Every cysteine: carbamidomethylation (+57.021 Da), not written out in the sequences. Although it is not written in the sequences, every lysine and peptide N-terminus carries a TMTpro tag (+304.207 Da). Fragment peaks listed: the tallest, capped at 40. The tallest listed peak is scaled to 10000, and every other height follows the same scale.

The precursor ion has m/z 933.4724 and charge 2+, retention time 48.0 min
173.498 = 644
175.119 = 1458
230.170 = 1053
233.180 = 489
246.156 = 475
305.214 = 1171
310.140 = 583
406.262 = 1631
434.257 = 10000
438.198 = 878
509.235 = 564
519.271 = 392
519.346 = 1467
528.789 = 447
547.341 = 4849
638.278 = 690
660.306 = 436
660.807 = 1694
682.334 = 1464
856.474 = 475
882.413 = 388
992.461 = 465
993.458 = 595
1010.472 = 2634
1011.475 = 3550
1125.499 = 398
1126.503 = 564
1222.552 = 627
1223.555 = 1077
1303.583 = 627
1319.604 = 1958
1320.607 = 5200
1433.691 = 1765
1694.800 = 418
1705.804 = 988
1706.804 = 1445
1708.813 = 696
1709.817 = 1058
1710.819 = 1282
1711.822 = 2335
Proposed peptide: ELPPDQAEYCIAR
Confidence: firm, 99%
Modifications: only the fixed ones | Calculated mass: 1864.9314 Da | Precursor mass error: -0.6 ppm | Matched intensity: 56% | Bonds covered: 10 of 12 | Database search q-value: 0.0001 | Observed mass: 1864.930 Da | Order taken from the database: A7-E8, C10-I11
Assignments: 175.12 y1, 246.16 y2, 519.27 y4, 682.33 y5, 882.41 y7, 1010.47 y8, 1125.50 y9, 1222.55 y10, 1319.60 y11, 660.31 y11^2, 434.26 b1, 547.34 b2, 856.47 b5, 992.46 y8-18, 406.26 a1, 519.35 a2, 310.14 int PPD, 438.20 int PPDQ, 509.24 int PPDQA, 638.28 int PPDQAE, 305.21 intact tag

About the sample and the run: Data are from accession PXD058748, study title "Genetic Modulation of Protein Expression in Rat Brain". Taxon: Rattus norvegicus. Digestion of the proteins employed trypsin. The instrument was Orbitrap Fusion, and the fragmentation method was HCD.